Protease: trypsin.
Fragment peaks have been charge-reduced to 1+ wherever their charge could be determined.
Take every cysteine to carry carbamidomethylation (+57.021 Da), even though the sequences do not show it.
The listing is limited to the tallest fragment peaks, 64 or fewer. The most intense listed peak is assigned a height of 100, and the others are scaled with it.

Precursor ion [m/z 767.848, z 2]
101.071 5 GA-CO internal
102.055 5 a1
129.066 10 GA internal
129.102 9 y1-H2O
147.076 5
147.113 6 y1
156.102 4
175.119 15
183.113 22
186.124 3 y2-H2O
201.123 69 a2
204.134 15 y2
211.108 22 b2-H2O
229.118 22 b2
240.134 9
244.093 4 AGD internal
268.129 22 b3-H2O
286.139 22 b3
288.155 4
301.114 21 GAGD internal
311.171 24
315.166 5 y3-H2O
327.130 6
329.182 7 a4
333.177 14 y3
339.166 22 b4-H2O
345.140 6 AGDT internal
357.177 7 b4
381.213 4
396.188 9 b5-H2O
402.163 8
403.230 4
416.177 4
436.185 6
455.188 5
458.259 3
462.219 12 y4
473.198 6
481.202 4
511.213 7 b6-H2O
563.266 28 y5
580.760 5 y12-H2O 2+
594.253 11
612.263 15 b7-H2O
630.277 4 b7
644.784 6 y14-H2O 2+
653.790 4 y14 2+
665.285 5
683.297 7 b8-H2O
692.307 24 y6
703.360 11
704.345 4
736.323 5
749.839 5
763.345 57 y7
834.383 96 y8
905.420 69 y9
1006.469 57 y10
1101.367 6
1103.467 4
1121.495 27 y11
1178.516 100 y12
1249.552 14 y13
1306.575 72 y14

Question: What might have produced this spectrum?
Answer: EVGAGDTAAAETEEGK, probability 99%

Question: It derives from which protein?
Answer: Nuclear pore complex protein TPRa (NbTPRa, W6JLY5), residues 1968 to 1983.